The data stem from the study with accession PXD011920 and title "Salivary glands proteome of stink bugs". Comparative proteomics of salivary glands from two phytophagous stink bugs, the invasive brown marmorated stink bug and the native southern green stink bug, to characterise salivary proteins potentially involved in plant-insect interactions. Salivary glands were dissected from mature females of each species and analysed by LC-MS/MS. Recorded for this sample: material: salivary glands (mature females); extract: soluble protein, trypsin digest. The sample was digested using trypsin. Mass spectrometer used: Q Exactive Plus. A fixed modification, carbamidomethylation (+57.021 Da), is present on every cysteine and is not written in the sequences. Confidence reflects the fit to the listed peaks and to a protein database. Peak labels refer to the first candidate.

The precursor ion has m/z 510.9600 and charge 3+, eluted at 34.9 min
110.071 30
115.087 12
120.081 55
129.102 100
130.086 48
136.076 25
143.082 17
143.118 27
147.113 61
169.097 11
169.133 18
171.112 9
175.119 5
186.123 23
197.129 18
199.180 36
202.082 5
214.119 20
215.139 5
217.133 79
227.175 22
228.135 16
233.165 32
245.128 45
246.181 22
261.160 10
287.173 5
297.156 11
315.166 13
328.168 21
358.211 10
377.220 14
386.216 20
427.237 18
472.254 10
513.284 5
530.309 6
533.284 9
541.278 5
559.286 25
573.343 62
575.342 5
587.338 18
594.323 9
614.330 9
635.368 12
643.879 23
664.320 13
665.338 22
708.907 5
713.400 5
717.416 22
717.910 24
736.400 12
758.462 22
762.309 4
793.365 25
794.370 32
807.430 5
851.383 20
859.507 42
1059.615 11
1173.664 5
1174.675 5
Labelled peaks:
147.113,y1
246.181,y2
377.220,y3
573.343,y5
287.173,y5 2+
758.462,y7
859.507,y8
1059.615,y10
530.309,y10 2+
1173.664,y11
587.338,y11 2+
643.879,y12 2+
717.416,y13 2+
245.128,b2
358.211,b3
472.254,b4
559.286,b5
129.102,y1-H2O
130.086,y1-NH3
635.368,y12-NH3 2+
708.907,y13-NH3 2+
541.278,b5-H2O
217.133,a2
169.133,PV-CO internal
186.123,GK internal
197.129,PV internal
202.082,NS internal
215.139,LT internal
228.135,LN internal
233.165,FL-CO internal
261.160,FL internal
297.156,LNS-H2O internal
315.166,LNS internal
328.168,PVM internal
427.237,PVMV internal
120.081,imm. F
1174.675,y11 isotope
Top candidate: PFLNSLTGKPVMVK
Certainty: confident, 99%
Also possible: none found
Molecular formula: C71H119N17O18S; Error: -3.8 ppm; Matched intensity: 67%; Backbone bonds with an ion: 11 of 13; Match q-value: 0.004; Measured neutral mass: 1529.858 Da; Order not fixed by the main ion series: G8-K9, P10-V11